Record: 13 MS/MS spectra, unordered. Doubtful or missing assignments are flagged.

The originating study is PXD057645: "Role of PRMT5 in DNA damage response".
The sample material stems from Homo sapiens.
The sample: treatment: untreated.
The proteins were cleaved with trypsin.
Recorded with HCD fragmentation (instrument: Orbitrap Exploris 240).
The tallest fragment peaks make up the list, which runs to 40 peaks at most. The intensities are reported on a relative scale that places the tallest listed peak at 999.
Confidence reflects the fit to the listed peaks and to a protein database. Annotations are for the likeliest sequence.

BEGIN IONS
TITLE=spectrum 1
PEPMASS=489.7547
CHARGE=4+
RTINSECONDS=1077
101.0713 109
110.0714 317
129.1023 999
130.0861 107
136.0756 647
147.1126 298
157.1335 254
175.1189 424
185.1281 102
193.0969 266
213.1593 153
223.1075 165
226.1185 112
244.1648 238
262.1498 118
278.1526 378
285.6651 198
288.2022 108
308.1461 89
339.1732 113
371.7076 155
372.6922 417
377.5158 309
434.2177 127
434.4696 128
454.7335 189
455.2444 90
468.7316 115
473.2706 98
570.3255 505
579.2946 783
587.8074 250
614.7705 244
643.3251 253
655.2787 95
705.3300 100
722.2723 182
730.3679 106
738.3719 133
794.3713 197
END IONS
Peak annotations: y1 +K = 147.1126, y2 +P = 244.1648, y5 +GAT = 473.2706, y6 +P = 570.3255, y6++ = 285.6651, b5++ = 371.7076, b9++ = 579.2946, b10++ +Q = 643.3251, y1-H2O = 129.1023, y1-NH3 = 130.0861, internal-PGA = 226.1185, immonium Q = 101.0713
Match: KRRWDQTADQTPGATPK [0.90]
PTMs: none
Monoisotopic mass: 1954.9973 Da
Intensity explained: 40%
Precursor neutral mass: 1954.990 Da

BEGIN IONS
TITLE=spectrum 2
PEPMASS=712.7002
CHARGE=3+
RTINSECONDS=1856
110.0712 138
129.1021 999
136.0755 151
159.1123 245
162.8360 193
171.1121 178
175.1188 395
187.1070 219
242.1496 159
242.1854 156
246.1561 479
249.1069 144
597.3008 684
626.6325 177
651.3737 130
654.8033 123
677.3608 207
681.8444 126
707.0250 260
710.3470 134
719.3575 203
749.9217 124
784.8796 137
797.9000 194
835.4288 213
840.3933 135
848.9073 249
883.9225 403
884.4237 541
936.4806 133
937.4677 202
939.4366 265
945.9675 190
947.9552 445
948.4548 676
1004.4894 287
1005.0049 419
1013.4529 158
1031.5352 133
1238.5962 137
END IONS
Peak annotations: y1 +R = 175.1188, y2 +A = 246.1561, y9++ = 597.3008, y10++ +D = 654.8033, y14++ = 883.9225, y15++ +Q = 947.9552, y16++ +L = 1004.4894, b2 +KL = 242.1854, b15++ = 945.9675, y11-NH3++ = 710.3470, y15-NH3++ = 939.4366, b15-NH3++ = 937.4677, precursor-NH3+++ = 707.0250, immonium Y = 136.0755, y14++ M+1 = 884.4237, y15++ M+1 = 948.4548
Match: KLQAQMKDYQRELEEAR [0.90]
PTMs: none
Monoisotopic mass: 2135.0793 Da
Intensity explained: 51%
Precursor neutral mass: 2135.079 Da

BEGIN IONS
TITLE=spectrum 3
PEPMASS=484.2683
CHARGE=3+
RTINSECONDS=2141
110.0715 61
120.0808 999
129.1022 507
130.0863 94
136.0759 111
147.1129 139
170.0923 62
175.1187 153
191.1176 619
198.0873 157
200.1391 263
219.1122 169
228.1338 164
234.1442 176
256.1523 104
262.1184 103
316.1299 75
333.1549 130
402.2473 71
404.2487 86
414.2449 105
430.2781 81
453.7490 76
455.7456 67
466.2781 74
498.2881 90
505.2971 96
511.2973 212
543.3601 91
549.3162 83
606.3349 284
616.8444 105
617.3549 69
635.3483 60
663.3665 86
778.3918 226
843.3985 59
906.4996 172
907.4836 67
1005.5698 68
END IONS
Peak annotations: y1 +K = 147.1129, y2 +S = 234.1442, y4 +GL = 404.2487, y5 +T = 505.2971, y7 +SA = 663.3665, y8 +D = 778.3918, y9++ +K = 453.7490, y12++ +NLV = 616.8444, b2 +AF = 219.1122, b3 +N = 333.1549, y1-H2O = 129.1022, y1-NH3 = 130.0863, b3-NH3 = 316.1299, a2 = 191.1176, internal-NL-CO = 200.1391, internal-NL = 228.1338, internal-FN = 262.1184, immonium F = 120.0808
Match: AFNLVKDSATGLSK [0.99]
PTMs: none
Monoisotopic mass: 1449.7827 Da
Intensity explained: 64%
Precursor neutral mass: 1449.783 Da

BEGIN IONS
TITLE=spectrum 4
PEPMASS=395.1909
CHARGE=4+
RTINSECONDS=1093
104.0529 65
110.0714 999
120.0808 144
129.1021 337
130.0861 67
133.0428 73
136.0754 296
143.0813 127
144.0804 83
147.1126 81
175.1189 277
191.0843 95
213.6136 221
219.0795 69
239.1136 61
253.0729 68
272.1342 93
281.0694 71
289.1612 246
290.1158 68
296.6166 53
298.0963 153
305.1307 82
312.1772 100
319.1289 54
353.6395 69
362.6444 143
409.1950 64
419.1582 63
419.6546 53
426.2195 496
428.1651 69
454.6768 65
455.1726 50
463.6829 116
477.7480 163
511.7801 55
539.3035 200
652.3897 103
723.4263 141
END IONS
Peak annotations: y1 +R = 175.1189, y2 +N = 289.1612, y3 +H = 426.2195, y3++ = 213.6136, y4 +I = 539.3035, y5 +L = 652.3897, y6 +A = 723.4263, b2 +C[Carbamidomethyl]H = 298.0963, b5++ +TTH = 319.1289, b6++ +S = 362.6444, b7++ +M = 428.1651, b8++ +A = 463.6829, y2-NH3 = 272.1342, y3-NH3 = 409.1950, b6-H2O++ = 353.6395, b7-H2O++ = 419.1582, b8-H2O++ = 454.6768, a1 = 133.0428, internal-SM-CO = 191.0843, internal-SM = 219.0795, internal-HT = 239.1136, internal-SMA = 290.1158, immonium M = 104.0529, immonium H = 110.0714
Match: C[Carbamidomethyl]HTTHSMALIHNR [0.99]
PTMs: carbamidomethylation on C1
Monoisotopic mass: 1576.7351 Da
Intensity explained: 69%
Precursor neutral mass: 1576.734 Da

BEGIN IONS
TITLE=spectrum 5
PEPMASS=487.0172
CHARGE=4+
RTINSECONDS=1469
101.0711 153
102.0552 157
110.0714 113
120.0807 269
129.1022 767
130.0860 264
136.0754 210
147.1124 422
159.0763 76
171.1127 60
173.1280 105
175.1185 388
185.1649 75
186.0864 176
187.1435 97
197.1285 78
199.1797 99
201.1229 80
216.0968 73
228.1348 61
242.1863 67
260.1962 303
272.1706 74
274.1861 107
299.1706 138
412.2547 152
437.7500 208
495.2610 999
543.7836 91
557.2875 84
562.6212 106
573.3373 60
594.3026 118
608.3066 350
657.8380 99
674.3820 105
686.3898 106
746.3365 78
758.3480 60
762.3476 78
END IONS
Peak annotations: y1 +K = 147.1124, y2 +I = 260.1962, b7++ = 437.7500, b8++ +D = 495.2610, b9++ +P = 543.7836, b10++ +E = 608.3066, b11++ +V = 657.8380, b14+++ +QKD = 562.6212, y1-H2O = 129.1022, y1-NH3 = 130.0860, y2-H2O = 242.1863, a2 = 199.1797, internal-IG = 171.1127, internal-VQ = 228.1348, immonium Q = 101.0711, immonium E = 102.0552, immonium Y = 136.0754
Match: LIGRRYDDPEVQKDIK [0.90]
PTMs: none
Monoisotopic mass: 1944.0429 Da
Intensity explained: 62%
Precursor neutral mass: 1944.040 Da

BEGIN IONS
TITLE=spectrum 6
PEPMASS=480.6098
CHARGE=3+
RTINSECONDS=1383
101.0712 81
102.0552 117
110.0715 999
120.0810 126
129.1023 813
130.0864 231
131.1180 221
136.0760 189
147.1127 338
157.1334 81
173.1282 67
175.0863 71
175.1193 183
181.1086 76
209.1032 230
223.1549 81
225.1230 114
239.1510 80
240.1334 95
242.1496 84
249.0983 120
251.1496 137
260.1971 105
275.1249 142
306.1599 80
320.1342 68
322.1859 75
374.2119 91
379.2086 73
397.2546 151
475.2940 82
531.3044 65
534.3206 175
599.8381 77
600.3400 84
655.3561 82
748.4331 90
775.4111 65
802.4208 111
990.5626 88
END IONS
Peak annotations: y1 +K = 147.1127, y2 +L = 260.1971, y3 +H = 397.2546, y4 +H = 534.3206, y8 = 990.5626, y9++ +A = 531.3044, y10++ +H = 599.8381, b2 +IQ = 242.1496, b3 +H = 379.2086, y1-H2O = 129.1023, y1-NH3 = 130.0864, y11-NH3++ = 655.3561, b2-NH3 = 225.1230, b7-H2O = 775.4111, internal-HA-CO = 181.1086, internal-HA = 209.1032, internal-IH-CO = 223.1549, internal-IH = 251.1496, internal-HH = 275.1249, internal-HAL = 322.1859, immonium Q = 101.0712, immonium E = 102.0552, immonium H = 110.0715, y10++ M+1 = 600.3400
Match: IQHALETIHHLK [0.99]
PTMs: none
Monoisotopic mass: 1438.8045 Da
Intensity explained: 72%
Precursor neutral mass: 1438.808 Da

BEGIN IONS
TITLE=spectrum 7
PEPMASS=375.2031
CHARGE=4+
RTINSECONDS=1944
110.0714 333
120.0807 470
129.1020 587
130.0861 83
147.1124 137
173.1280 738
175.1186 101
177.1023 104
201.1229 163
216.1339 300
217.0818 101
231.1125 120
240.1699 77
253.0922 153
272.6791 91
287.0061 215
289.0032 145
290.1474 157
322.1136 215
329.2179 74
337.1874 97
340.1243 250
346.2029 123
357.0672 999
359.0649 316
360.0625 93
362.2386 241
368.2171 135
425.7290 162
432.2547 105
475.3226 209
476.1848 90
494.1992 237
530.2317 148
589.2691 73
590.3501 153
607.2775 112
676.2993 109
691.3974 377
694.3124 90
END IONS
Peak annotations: y1 +K = 147.1124, y3 +SK = 362.2386, y4 +L = 475.3226, y5 +D = 590.3501, y6 +T = 691.3974, y6++ = 346.2029, b3 +SDH = 340.1243, b5 +PG = 494.1992, b6 +I = 607.2775, b7 +S = 694.3124, y1-H2O = 129.1020, y1-NH3 = 130.0861, b3-H2O = 322.1136, b5-H2O = 476.1848, b6-H2O = 589.2691, b7-H2O = 676.2993, internal-LSK = 329.2179, immonium H = 110.0714
Match: SDHPGISITDLSKK [0.99]
PTMs: none
Monoisotopic mass: 1496.7835 Da
Intensity explained: 41%
Precursor neutral mass: 1496.783 Da

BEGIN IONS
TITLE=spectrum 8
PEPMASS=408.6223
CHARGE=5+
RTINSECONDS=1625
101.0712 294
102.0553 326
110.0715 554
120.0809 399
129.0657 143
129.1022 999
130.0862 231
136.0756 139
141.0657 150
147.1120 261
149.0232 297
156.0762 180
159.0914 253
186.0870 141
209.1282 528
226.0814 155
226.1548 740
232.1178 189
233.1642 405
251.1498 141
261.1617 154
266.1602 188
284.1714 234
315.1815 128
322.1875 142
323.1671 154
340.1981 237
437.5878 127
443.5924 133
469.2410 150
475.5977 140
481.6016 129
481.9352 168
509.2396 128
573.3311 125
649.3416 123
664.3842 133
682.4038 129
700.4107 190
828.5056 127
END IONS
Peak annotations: y1 +K = 147.1120, y2 +H = 284.1714, y6 = 700.4107, y7 +K = 828.5056, y11++ = 664.3842, y12+++ +D = 481.6016, b2 +KP = 226.1548, b3 +N = 340.1981, b4 +E = 469.2410, y1-H2O = 129.1022, y1-NH3 = 130.0862, y2-H2O = 266.1602, b2-NH3 = 209.1282, b3-H2O = 322.1875, b3-NH3 = 323.1671, b5-NH3 = 509.2396, internal-GA = 129.0657, internal-GQ = 186.0870, internal-LH = 251.1498, internal-WK = 315.1815, immonium Q = 101.0712, immonium E = 102.0553, immonium H = 110.0715, immonium F = 120.0809, immonium W = 159.0914, y12+++ M+1 = 481.9352
Match: KPNEGADGQWKKGFVLHK [0.98]
PTMs: none
Monoisotopic mass: 2038.0748 Da
Intensity explained: 74%
Precursor neutral mass: 2038.075 Da

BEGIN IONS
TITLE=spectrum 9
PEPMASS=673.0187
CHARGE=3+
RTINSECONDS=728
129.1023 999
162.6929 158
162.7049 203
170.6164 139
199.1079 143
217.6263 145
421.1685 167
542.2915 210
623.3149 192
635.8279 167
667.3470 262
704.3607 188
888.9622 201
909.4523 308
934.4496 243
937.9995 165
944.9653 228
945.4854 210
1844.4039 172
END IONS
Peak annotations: y7 = 704.3607, y9 +TE = 934.4496, y18++ = 909.4523, y19++ +A = 944.9653, b11++ = 542.2915
Match: KADAAANQGKKTESASVQGR [0.60]
Precursor neutral mass: 2016.034 Da

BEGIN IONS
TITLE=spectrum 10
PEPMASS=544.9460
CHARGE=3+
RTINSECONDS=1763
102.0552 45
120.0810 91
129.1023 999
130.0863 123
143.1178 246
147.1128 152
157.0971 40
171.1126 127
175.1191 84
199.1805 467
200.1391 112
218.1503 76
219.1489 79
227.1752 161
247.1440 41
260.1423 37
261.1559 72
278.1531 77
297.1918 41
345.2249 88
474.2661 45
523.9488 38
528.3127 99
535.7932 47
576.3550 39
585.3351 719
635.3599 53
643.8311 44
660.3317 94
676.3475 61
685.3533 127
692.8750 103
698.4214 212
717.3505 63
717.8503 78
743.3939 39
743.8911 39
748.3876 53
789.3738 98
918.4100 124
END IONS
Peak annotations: y1 +K = 147.1128, y2 +A = 218.1503, y5 +VMK = 576.3550, y10++ = 635.3599, y11++ +D = 692.8750, y12++ +T = 743.3939, y1-H2O = 129.1023, y1-NH3 = 130.0863, y2-H2O = 200.1391, immonium F = 120.0810, y12++ M+1 = 743.8911
Match: M[Oxidation]TDFDRFKVMKAK [0.90]
PTMs: oxidation on M1
Monoisotopic mass: 1631.8164 Da
Intensity explained: 34%
Precursor neutral mass: 1631.816 Da

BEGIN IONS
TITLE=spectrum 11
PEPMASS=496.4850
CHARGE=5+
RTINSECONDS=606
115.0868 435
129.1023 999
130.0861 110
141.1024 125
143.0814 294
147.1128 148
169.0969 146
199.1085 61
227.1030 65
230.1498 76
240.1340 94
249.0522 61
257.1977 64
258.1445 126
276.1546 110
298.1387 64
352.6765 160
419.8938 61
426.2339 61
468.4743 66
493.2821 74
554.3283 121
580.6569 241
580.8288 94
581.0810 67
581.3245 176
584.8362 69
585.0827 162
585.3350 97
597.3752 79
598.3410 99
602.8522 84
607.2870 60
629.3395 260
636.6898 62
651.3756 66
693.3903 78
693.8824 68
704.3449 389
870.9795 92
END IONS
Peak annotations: y1 +K = 147.1128, y2 +E = 276.1546, y5 +TTE = 607.2870, y6 +P = 704.3449, y6++ = 352.6765, y11++ = 629.3395, y11+++ = 419.8938, y12++ +K = 693.3903, y15+++ +PEK = 580.6569, y17+++ +PA = 636.6898, b2 +AA = 143.0814, y1-H2O = 129.1023, y1-NH3 = 130.0861, y2-H2O = 258.1445, b5-NH3 = 426.2339, b6-NH3 = 554.3283, b7-NH3 = 651.3756, b12-NH3++ = 602.8522, a2 = 115.0868, internal-PA-CO = 141.1024, internal-PA = 169.0969, internal-PT = 199.1085, internal-PE = 227.1030, internal-TK = 230.1498, internal-KK = 257.1977, internal-APE = 298.1387
Match: AAATKKPAPEKKPAEKKPTTEEK [0.90]
PTMs: none
Monoisotopic mass: 2477.3853 Da
Intensity explained: 77%
Precursor neutral mass: 2477.389 Da

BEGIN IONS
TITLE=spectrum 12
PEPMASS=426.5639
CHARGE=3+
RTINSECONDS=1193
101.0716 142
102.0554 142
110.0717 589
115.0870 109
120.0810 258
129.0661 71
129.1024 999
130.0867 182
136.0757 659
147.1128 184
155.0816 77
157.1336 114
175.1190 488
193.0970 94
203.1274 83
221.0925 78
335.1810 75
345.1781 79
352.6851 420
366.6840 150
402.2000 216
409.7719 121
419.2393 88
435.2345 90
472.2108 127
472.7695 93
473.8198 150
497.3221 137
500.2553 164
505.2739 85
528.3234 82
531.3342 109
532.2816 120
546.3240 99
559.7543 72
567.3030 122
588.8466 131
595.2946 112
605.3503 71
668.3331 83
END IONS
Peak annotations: y1 +K = 147.1128, y5 = 546.3240, b4 = 595.2946, b5++ +H = 366.6840, b6++ +A = 402.2000, y1-H2O = 129.1024, y1-NH3 = 130.0867, y3-NH3 = 345.1781, a4 = 567.3030, immonium Q = 101.0716, immonium H = 110.0717, immonium F = 120.0810, immonium Y = 136.0757
Match: YRQFHALQSK [0.90]
PTMs: none
Monoisotopic mass: 1276.6677 Da
Intensity explained: 52%
Precursor neutral mass: 1276.670 Da

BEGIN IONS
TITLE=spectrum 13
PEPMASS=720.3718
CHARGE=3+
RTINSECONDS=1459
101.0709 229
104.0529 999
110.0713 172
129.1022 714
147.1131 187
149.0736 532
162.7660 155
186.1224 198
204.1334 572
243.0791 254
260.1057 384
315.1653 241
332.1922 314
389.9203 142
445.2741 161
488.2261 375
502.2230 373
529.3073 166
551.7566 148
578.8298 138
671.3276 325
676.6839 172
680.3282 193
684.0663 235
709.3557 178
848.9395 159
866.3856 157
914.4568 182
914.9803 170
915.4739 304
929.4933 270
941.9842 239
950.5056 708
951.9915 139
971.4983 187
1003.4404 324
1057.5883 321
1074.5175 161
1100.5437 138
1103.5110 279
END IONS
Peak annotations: y1 +K = 147.1131, y2 +G = 204.1334, y3 +Q = 332.1922, y4 +L = 445.2741, y8 = 929.4933, y9 +K = 1057.5883, y9++ = 529.3073, y10++ +V = 578.8298, y15++ = 914.9803, y16++ +A = 950.5056, b2 +MQ = 260.1057, b7 = 866.3856, b8 +H = 1003.4404, b8++ = 502.2230, b9++ +V = 551.7566, b11++ +KE = 680.3282, b15++ = 914.4568, y1-H2O = 129.1022, y2-H2O = 186.1224, y3-NH3 = 315.1653, y16-NH3++ = 941.9842, b2-NH3 = 243.0791, b11-H2O++ = 671.3276, immonium Q = 101.0709, immonium M = 104.0529, immonium H = 110.0713, y15++ M+1 = 915.4739
Match: MQASYREHVKEVQQLQGK [0.99]
PTMs: none
Monoisotopic mass: 2158.0953 Da
Intensity explained: 75%
Precursor neutral mass: 2158.094 Da